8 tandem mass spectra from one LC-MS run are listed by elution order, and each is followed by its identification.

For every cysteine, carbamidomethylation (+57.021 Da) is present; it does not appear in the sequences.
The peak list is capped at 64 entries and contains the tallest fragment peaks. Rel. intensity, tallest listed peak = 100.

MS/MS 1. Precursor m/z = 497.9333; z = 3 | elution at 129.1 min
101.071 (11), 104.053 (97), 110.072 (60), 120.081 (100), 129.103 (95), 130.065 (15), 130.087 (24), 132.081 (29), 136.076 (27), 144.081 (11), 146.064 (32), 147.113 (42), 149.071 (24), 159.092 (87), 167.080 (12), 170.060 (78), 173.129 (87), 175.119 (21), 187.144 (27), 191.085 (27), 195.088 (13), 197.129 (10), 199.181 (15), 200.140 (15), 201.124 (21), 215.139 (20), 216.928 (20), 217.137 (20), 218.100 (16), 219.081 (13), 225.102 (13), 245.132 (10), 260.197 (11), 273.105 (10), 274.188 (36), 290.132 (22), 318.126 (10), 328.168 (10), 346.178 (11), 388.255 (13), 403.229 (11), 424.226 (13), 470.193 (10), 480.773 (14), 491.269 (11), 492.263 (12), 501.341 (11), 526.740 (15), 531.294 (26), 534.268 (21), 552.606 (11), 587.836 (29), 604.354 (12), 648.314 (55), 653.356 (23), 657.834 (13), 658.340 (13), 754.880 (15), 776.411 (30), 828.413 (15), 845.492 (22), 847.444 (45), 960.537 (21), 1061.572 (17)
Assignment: WMLTLAKNMEVR
Certainty: 99%
Calculated monoisotopic mass: 1490.7738 Da
Intensity explained: 36%
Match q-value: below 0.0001
Neutral mass: 1490.778 Da
Ions assigned:
101.071 11 ?
104.053 97 immonium M
110.072 60 ?
120.081 100 ?
129.103 95 ?
130.065 15 ?
130.087 24 ?
132.081 29 ?
136.076 27 ?
144.081 11 ?
146.064 32 ?
147.113 42 ?
149.071 24 ?
159.092 87 immonium W
167.080 12 ?
170.060 78 ?
173.129 87 ?
175.119 21 y1
187.144 27 ?
191.085 27 ?
195.088 13 ?
197.129 10 ?
199.181 15 ?
200.140 15 ?
201.124 21 ?
215.139 20 ?
216.928 20 ?
217.137 20 ?
218.100 16 ?
219.081 13 ?
225.102 13 ?
245.132 10 ?
260.197 11 ?
273.105 10 ?
274.188 36 y2
290.132 22 a2
318.126 10 b2
328.168 10 int(MLT-H2O)
346.178 11 int(MLT)
388.255 13 ?
403.229 11 y3
424.226 13 y7^2
470.193 10 ?
480.773 14 y8^2
491.269 11 ?
492.263 12 precursor-NH3^3
501.341 11 ?
526.740 15 ?
531.294 26 y9^2
534.268 21 y4
552.606 11 ?
587.836 29 y10^2
604.354 12 ?
648.314 55 y5
653.356 23 y11^2
657.834 13 ?
658.340 13 ?
754.880 15 ?
776.411 30 y6
828.413 15 ?
845.492 22 ?
847.444 45 y7
960.537 21 y8
1061.572 17 y9

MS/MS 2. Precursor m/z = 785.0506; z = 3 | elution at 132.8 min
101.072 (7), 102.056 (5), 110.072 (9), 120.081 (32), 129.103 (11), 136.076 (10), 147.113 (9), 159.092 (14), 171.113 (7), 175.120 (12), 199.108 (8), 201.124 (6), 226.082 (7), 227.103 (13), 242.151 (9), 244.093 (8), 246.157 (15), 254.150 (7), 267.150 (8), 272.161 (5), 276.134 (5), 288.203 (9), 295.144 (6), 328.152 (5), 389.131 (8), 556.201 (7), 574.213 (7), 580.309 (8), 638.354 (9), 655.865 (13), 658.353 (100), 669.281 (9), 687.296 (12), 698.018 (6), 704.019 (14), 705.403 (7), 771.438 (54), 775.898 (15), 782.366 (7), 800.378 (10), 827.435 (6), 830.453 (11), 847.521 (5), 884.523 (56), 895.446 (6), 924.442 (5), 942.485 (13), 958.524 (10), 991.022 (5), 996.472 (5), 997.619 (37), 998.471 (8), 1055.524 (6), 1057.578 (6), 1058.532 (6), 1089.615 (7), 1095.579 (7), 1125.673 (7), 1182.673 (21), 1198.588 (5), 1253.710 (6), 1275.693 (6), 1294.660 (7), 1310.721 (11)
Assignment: ENPETEEDVGPVVQHIYELR
Certainty: 99%
Calculated monoisotopic mass: 2352.1234 Da
Intensity explained: 23%
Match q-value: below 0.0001
Neutral mass: 2352.130 Da
Ions assigned:
101.072 7 immonium Q
102.056 5 a1
110.072 9 immonium H
120.081 32 ?
129.103 11 ?
136.076 10 immonium Y
147.113 9 ?
159.092 14 ?
171.113 7 ?
175.120 12 y1
199.108 8 ?
201.124 6 ?
226.082 7 b2-H2O
227.103 13 ?
242.151 9 ?
244.093 8 b2
246.157 15 ?
254.150 7 int(VGP)
267.150 8 ?
272.161 5 ?
276.134 5 ?
288.203 9 y2
295.144 6 ?
328.152 5 int(PET)
389.131 8 ?
556.201 7 ?
574.213 7 ?
580.309 8 y4
638.354 9 ?
655.865 13 y11^2
658.353 100 ?
669.281 9 ?
687.296 12 ?
698.018 6 ?
704.019 14 y18^3
705.403 7 y12^2
771.438 54 ?
775.898 15 ?
782.366 7 ?
800.378 10 ?
827.435 6 y14^2
830.453 11 y6
847.521 5 ?
884.523 56 ?
895.446 6 ?
924.442 5 ?
942.485 13 y16^2
958.524 10 ?
991.022 5 ?
996.472 5 ?
997.619 37 ?
998.471 8 ?
1055.524 6 y18^2
1057.578 6 y8
1058.532 6 ?
1089.615 7 ?
1095.579 7 ?
1125.673 7 ?
1182.673 21 ?
1198.588 5 ?
1253.710 6 y10
1275.693 6 ?
1294.660 7 ?
1310.721 11 y11
Likely interfering peptide: DDGTGQLLLPLSDAR, 2+, precursor 785.91. Ions: y2 = 246.16; b4 = 389.13; b6 = 574.21; y6 = 658.35; b7 = 687.30; y7 = 771.44; b8 = 800.38; y8 = 884.52

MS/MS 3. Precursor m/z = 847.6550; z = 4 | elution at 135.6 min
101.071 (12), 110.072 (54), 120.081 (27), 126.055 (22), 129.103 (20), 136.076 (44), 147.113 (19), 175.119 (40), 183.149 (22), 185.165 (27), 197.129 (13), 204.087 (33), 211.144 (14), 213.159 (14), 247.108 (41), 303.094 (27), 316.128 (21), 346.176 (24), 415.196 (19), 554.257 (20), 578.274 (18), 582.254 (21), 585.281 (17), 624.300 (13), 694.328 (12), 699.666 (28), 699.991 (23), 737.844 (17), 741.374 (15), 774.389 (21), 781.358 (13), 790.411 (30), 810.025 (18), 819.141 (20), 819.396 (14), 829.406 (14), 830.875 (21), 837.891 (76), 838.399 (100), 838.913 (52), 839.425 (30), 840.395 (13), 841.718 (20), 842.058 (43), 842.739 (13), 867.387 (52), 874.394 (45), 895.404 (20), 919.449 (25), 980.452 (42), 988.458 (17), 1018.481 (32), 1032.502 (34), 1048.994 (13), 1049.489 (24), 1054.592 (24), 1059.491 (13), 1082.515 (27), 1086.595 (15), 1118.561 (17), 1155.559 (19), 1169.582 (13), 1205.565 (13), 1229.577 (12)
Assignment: YTVPLPSPVQDSENLSGESGTFYEGTDDKVR
Certainty: 90%
Calculated monoisotopic mass: 3386.5790 Da
Intensity explained: 25%
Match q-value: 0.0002
Neutral mass: 3386.591 Da
Ions assigned:
101.071 12 immonium Q
110.072 54 ?
120.081 27 immonium F
126.055 22 ?
129.103 20 ?
136.076 44 immonium Y
147.113 19 ?
175.119 40 y1
183.149 22 ?
185.165 27 ?
197.129 13 ?
204.087 33 ?
211.144 14 ?
213.159 14 ?
247.108 41 b2-H2O
303.094 27 ?
316.128 21 ?
346.176 24 b3-H2O
415.196 19 ?
554.257 20 y15^3
578.274 18 ?
582.254 21 ?
585.281 17 ?
624.300 13 int(PSPVQD)
694.328 12 y12^2
699.666 28 ?
699.991 23 ?
737.844 17 y13^2
741.374 15 ?
774.389 21 ?
781.358 13 ?
790.411 30 y7
810.025 18 ?
819.141 20 ?
819.396 14 ?
829.406 14 ?
830.875 21 y15^2
837.891 76 ?
838.399 100 ?
838.913 52 ?
839.425 30 ?
840.395 13 ?
841.718 20 ?
842.058 43 ?
842.739 13 ?
867.387 52 ?
874.394 45 y16^2
895.404 20 ?
919.449 25 y8
980.452 42 ?
988.458 17 ?
1018.481 32 ?
1032.502 34 ?
1048.994 13 ?
1049.489 24 ?
1054.592 24 ?
1059.491 13 ?
1082.515 27 y9
1086.595 15 ?
1118.561 17 ?
1155.559 19 ?
1169.582 13 ?
1205.565 13 ?
1229.577 12 y10

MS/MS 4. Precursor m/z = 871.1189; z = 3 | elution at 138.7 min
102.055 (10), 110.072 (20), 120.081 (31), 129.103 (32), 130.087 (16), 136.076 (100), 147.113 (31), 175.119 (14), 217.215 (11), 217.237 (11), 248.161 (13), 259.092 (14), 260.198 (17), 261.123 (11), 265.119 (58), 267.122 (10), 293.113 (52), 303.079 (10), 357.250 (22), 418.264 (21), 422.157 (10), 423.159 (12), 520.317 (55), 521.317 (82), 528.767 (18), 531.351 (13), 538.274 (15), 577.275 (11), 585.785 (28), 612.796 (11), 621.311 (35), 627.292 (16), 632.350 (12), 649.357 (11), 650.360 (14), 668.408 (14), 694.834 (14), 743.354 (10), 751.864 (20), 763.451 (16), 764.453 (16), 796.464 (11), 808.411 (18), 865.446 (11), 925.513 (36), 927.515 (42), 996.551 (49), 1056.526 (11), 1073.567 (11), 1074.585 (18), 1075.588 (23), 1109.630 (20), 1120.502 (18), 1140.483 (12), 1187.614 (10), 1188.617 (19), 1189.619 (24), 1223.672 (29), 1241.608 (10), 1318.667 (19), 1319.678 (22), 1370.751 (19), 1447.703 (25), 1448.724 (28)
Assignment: KSNAHYNLQNAFNLAEQHLGLTK
Certainty: 99%
Calculated monoisotopic mass: 2610.3303 Da
Intensity explained: 50%
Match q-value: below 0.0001
Neutral mass: 2610.335 Da
Ions assigned:
102.055 10 immonium E
110.072 20 immonium H
120.081 31 immonium F
129.103 32 y1-H2O
130.087 16 y1-NH3
136.076 100 immonium Y
147.113 31 y1
175.119 14 ?
217.215 11 ?
217.237 11 ?
248.161 13 y2
259.092 14 ?
260.198 17 ?
261.123 11 b5-NH3^2
265.119 58 ?
267.122 10 ?
293.113 52 ?
303.079 10 ?
357.250 22 ?
418.264 21 y4
422.157 10 ?
423.159 12 ?
520.317 55 ?
521.317 82 ?
528.767 18 b9^2
531.351 13 y5
538.274 15 b5
577.275 11 b10-NH3^2
585.785 28 b10^2
612.796 11 b11-NH3^2
621.311 35 b11^2
627.292 16 ?
632.350 12 ?
649.357 11 ?
650.360 14 ?
668.408 14 y6
694.834 14 b12^2
743.354 10 b13-NH3^2
751.864 20 b13^2
763.451 16 ?
764.453 16 ?
796.464 11 y7
808.411 18 b14^2
865.446 11 precursor-NH3^3
925.513 36 y8
927.515 42 ?
996.551 49 y9
1056.526 11 b9
1073.567 11 ?
1074.585 18 ?
1075.588 23 ?
1109.630 20 y10
1120.502 18 ?
1140.483 12 ?
1187.614 10 ?
1188.617 19 ?
1189.619 24 y21-H2O^2
1223.672 29 y11
1241.608 10 b11
1318.667 19 ?
1319.678 22 ?
1370.751 19 y12
1447.703 25 ?
1448.724 28 ?

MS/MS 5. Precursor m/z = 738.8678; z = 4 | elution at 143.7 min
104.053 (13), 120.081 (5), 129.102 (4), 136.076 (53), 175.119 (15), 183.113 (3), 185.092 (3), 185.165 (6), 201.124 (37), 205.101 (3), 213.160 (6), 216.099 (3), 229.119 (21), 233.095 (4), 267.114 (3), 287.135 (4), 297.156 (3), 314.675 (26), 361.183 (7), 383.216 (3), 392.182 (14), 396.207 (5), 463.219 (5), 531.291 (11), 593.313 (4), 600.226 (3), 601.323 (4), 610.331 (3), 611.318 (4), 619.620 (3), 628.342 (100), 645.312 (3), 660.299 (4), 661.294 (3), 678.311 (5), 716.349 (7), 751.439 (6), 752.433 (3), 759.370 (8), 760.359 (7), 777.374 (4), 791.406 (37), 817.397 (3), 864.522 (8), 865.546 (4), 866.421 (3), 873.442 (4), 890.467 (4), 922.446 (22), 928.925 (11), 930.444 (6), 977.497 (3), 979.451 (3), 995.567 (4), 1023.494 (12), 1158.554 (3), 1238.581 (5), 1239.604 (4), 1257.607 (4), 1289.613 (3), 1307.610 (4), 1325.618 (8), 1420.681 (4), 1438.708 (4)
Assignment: KPVTPDLLMTPSDQGDVDLDVDFAAHR
Certainty: 90%
Calculated monoisotopic mass: 2951.4335 Da
Intensity explained: 17%
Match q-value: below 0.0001
Neutral mass: 2951.442 Da
Ions assigned:
104.053 13 immonium M
120.081 5 immonium F
129.102 4 ?
136.076 53 ?
175.119 15 y1
183.113 3 ?
185.092 3 ?
185.165 6 ?
201.124 37 ?
205.101 3 ?
213.160 6 ?
216.099 3 ?
229.119 21 ?
233.095 4 ?
267.114 3 ?
287.135 4 ?
297.156 3 ?
314.675 26 ?
361.183 7 ?
383.216 3 y3
392.182 14 ?
396.207 5 ?
463.219 5 ?
531.291 11 ?
593.313 4 ?
600.226 3 ?
601.323 4 y5
610.331 3 ?
611.318 4 ?
619.620 3 y17^3
628.342 100 ?
645.312 3 ?
660.299 4 ?
661.294 3 ?
678.311 5 y12-NH3^2
716.349 7 y6
751.439 6 b7
752.433 3 ?
759.370 8 ?
760.359 7 ?
777.374 4 ?
791.406 37 ?
817.397 3 ?
864.522 8 b8
865.546 4 ?
866.421 3 ?
873.442 4 ?
890.467 4 ?
922.446 22 ?
928.925 11 y17^2
930.444 6 y8
977.497 3 ?
979.451 3 y18^2
995.567 4 b9
1023.494 12 ?
1158.554 3 y10
1238.581 5 ?
1239.604 4 y11-H2O
1257.607 4 ?
1289.613 3 ?
1307.610 4 ?
1325.618 8 ?
1420.681 4 ?
1438.708 4 ?
Likely interfering peptide: DLYANTVLSGGTTMYPGIADR, 3+, precursor 739.03. Ions: b2 = 229.12; y3 = 361.18; b3 = 392.18; b4 = 463.22; y5 = 531.29; y6 = 628.34; y7 = 791.41; b8 = 890.47; y8 = 922.45; b9 = 977.50; y9 = 1023.49; y12 = 1238.58; y13 = 1325.62; y14 = 1438.71

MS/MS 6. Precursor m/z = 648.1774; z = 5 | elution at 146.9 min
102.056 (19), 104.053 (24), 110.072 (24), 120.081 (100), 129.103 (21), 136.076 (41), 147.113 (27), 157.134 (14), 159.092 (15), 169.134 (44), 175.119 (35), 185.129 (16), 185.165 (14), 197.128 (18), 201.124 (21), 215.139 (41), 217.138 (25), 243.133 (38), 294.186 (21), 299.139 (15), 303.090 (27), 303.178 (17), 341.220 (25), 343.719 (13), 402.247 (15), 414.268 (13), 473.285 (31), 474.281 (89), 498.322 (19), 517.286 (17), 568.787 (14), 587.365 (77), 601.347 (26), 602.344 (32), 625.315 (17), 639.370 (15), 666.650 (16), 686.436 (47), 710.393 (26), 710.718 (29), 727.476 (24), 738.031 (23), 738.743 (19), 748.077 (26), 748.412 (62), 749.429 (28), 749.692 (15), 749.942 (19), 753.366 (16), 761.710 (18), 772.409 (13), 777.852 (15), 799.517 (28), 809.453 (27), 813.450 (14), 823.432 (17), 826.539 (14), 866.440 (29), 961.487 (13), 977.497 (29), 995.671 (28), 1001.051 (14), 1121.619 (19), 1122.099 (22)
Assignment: IEASKNELHNLLDKPQLQGIPVLVLGNKR
Certainty: 90%
Calculated monoisotopic mass: 3235.8405 Da
Intensity explained: 35%
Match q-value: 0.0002
Neutral mass: 3235.851 Da
Ions assigned:
102.056 19 immonium E
104.053 24 ?
110.072 24 immonium H
120.081 100 ?
129.103 21 ?
136.076 41 ?
147.113 27 ?
157.134 14 ?
159.092 15 ?
169.134 44 ?
175.119 35 y1
185.129 16 ?
185.165 14 ?
197.128 18 ?
201.124 21 ?
215.139 41 a2
217.138 25 ?
243.133 38 b2
294.186 21 y5^2
299.139 15 ?
303.090 27 ?
303.178 17 ?
341.220 25 int(NLL)
343.719 13 y6^2
402.247 15 ?
414.268 13 ?
473.285 31 ?
474.281 89 y4
498.322 19 y9^2
517.286 17 ?
568.787 14 b10^2
587.365 77 y5
601.347 26 ?
602.344 32 ?
625.315 17 ?
639.370 15 ?
666.650 16 ?
686.436 47 y6
710.393 26 b19^3
710.718 29 ?
727.476 24 ?
738.031 23 ?
738.743 19 ?
748.077 26 b20^3
748.412 62 ?
749.429 28 ?
749.692 15 ?
749.942 19 ?
753.366 16 ?
761.710 18 ?
772.409 13 ?
777.852 15 ?
799.517 28 y7
809.453 27 ?
813.450 14 b22^3
823.432 17 ?
826.539 14 ?
866.440 29 ?
961.487 13 ?
977.497 29 ?
995.671 28 ?
1001.051 14 ?
1121.619 19 b20^2
1122.099 22 ?
Likely interfering peptide: LMNDFSAALNNFQAVQR, 3+, precursor 646.99. Ions: y2 = 303.18; y3 = 402.25; y4 = 473.29; y5 = 601.35; y6 = 748.41

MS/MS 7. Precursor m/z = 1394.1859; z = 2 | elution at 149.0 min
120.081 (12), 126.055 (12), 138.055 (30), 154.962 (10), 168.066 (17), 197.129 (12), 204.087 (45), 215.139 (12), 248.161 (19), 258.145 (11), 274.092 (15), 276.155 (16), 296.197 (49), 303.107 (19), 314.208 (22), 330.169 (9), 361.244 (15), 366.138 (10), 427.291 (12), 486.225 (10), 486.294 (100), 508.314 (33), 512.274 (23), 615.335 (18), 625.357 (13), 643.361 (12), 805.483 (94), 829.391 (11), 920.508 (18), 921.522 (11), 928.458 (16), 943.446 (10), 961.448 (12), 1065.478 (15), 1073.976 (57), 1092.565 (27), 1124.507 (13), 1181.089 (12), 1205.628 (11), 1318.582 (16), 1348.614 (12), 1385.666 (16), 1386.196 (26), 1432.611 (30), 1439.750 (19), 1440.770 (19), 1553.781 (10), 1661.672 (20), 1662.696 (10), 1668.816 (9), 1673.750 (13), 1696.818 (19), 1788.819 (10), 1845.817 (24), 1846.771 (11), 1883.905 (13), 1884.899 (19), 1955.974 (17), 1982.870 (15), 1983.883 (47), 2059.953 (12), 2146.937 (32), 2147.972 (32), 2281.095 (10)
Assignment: GNSGLGFSIAGGTDNPHIGDDPSIFITK
Certainty: 90%
Calculated monoisotopic mass: 2786.3511 Da
Intensity explained: 28%
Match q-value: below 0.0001
Neutral mass: 2786.357 Da
Ions assigned:
120.081 12 immonium F
126.055 12 ?
138.055 30 ?
154.962 10 ?
168.066 17 ?
197.129 12 ?
204.087 45 ?
215.139 12 ?
248.161 19 y2
258.145 11 int(SGL)
274.092 15 ?
276.155 16 ?
296.197 49 ?
303.107 19 ?
314.208 22 ?
330.169 9 ?
361.244 15 y3
366.138 10 ?
427.291 12 ?
486.225 10 b6
486.294 100 ?
508.314 33 y4
512.274 23 ?
615.335 18 ?
625.357 13 ?
643.361 12 ?
805.483 94 y7
829.391 11 ?
920.508 18 y8
921.522 11 ?
928.458 16 ?
943.446 10 b11-H2O
961.448 12 ?
1065.478 15 ?
1073.976 57 ?
1092.565 27 y10
1124.507 13 ?
1181.089 12 ?
1205.628 11 y11
1318.582 16 ?
1348.614 12 b15
1385.666 16 precursor-NH3^2
1386.196 26 ?
1432.611 30 ?
1439.750 19 y13
1440.770 19 ?
1553.781 10 y14
1661.672 20 ?
1662.696 10 ?
1668.816 9 y15
1673.750 13 ?
1696.818 19 ?
1788.819 10 ?
1845.817 24 ?
1846.771 11 ?
1883.905 13 y18
1884.899 19 y18 M+1
1955.974 17 ?
1982.870 15 b21
1983.883 47 ?
2059.953 12 ?
2146.937 32 ?
2147.972 32 ?
2281.095 10 ?
Likely interfering peptide: LTVIDTPGFGDQINNENCWEPIEK, 2+, precursor 1395.16. Ions: b2 = 215.14; y2 = 276.16; b3 = 314.21; b4 = 427.29; y4 = 486.29; y5 = 615.34; b6 = 643.36; y7 = 961.45; y11 = 1432.61; y13 = 1673.75; y18 = 2146.94

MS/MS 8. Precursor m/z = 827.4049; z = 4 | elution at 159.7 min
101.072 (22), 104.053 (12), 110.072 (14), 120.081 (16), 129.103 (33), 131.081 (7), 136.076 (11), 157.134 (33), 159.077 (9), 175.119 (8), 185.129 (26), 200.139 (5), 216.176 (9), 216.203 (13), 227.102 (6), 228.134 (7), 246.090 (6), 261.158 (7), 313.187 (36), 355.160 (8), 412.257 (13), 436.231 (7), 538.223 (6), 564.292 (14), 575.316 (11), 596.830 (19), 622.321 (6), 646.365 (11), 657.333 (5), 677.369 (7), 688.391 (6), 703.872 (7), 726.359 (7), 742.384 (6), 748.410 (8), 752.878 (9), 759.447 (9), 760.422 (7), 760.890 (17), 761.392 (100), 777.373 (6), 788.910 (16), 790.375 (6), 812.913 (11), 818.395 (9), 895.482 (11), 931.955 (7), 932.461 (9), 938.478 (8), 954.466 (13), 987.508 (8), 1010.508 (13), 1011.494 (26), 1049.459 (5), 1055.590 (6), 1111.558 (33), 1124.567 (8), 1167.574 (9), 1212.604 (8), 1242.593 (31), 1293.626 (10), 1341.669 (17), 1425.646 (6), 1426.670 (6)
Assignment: AIMNYQYGFNMVMSHPHAVNEIALSLNNK
Certainty: 90%
Calculated monoisotopic mass: 3305.5784 Da
Intensity explained: 27%
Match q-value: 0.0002
Neutral mass: 3305.590 Da
Ions assigned:
101.072 22 immonium Q
104.053 12 immonium M
110.072 14 immonium H
120.081 16 immonium F
129.103 33 y1-H2O
131.081 7 y2^2
136.076 11 immonium Y
157.134 33 a2
159.077 9 ?
175.119 8 ?
185.129 26 b2
200.139 5 ?
216.176 9 ?
216.203 13 ?
227.102 6 ?
228.134 7 ?
246.090 6 ?
261.158 7 y2
313.187 36 ?
355.160 8 ?
412.257 13 ?
436.231 7 ?
538.223 6 ?
564.292 14 ?
575.316 11 y5
596.830 19 ?
622.321 6 ?
646.365 11 ?
657.333 5 ?
677.369 7 ?
688.391 6 y6
703.872 7 ?
726.359 7 ?
742.384 6 ?
748.410 8 ?
752.878 9 ?
759.447 9 y7
760.422 7 y14^2
760.890 17 ?
761.392 100 ?
777.373 6 ?
788.910 16 ?
790.375 6 ?
812.913 11 ?
818.395 9 ?
895.482 11 ?
931.955 7 ?
932.461 9 ?
938.478 8 ?
954.466 13 ?
987.508 8 y18^2
1010.508 13 ?
1011.494 26 ?
1049.459 5 ?
1055.590 6 ?
1111.558 33 ?
1124.567 8 ?
1167.574 9 ?
1212.604 8 ?
1242.593 31 ?
1293.626 10 y23^2
1341.669 17 ?
1425.646 6 ?
1426.670 6 ?

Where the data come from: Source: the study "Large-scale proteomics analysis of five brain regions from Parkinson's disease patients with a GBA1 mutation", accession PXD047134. Sample from Homo sapiens. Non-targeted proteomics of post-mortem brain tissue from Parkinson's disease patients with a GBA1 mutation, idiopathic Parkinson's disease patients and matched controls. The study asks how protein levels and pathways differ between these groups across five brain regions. Sample details: material: brain tissue; clinical group: idiopathic Parkinson's disease. Proteins were proteolysed with trypsin. The measurements used Q Exactive HF as the mass spectrometer and HCD for fragmentation.